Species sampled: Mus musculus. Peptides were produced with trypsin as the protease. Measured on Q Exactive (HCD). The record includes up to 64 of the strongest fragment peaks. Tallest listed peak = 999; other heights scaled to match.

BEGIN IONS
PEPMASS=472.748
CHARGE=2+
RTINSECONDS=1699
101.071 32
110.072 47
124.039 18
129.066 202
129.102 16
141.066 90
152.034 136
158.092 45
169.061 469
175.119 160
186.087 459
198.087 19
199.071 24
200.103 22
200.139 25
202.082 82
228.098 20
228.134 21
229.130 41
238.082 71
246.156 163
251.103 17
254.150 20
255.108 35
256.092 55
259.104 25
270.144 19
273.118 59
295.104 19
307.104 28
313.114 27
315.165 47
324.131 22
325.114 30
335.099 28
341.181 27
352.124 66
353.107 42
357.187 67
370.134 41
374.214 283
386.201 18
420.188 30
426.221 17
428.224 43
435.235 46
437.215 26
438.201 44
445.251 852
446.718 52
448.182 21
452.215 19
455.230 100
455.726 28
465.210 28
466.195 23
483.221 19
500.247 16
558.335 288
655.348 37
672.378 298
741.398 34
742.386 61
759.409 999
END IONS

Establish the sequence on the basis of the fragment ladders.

Given a precursor m/z of 472.748 and a charge of 2+, the neutral mass equals 943.481 Da.

Series: y; read from: C-terminus; start: water plus a proton (19.018):
y1 175.119: +156.101 = R
y2 246.156: +71.037 = A
y3 374.214: +128.058 = Q
y4 445.251: +71.037 = A
y5 558.335: +113.084 = L/I
y6 672.378: +114.043 = N
y7 759.409: +87.031 = S
Difference between MH+ and the last y ion: 185.08 = a gap consistent with A + N, or G + Q

From the N-terminus, the b series, with one proton (1.007) as its origin:
b2 186.087: +185.080 = a gap consistent with A + N, or G + Q
b3 273.118: +87.031 = S
b5 500.247: +227.129 = a gap consistent with A + R, or L/I + N, or Q + V

Putting the steps together: [185.080]SNLAQAR. This is not a full sequence. L stands for leucine or isoleucine, which have the same mass.

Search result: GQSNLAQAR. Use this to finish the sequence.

185.080 = GQ (calculated 185.080)
Whole peptide: calculated 943.484 Da, measured 943.481.

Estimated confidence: 99%
Peak assignments:
mz,ion
175.12,y1 +R
246.16,y2 +A
374.21,y3 +Q
445.25,y4 +A
558.34,y5 +L
672.38,y6 +N
759.41,y7 +S
186.09,b2 +GQ
273.12,b3 +S
500.25,b5 +NL
229.13,y2-NH3
357.19,y3-NH3
428.22,y4-NH3
655.35,y6-NH3
741.40,y7-H2O
742.39,y7-NH3
435.24,y8-H2O^2
169.06,b2-NH3
255.11,b3-H2O
256.09,b3-NH3
370.13,b4-NH3
483.22,b5-NH3
158.09,a2
200.10,internal-AQ
200.14,internal-NL-CO
202.08,internal-SN
228.13,internal-NL
315.17,internal-SNL
386.20,internal-SNLA
101.07,imm. Q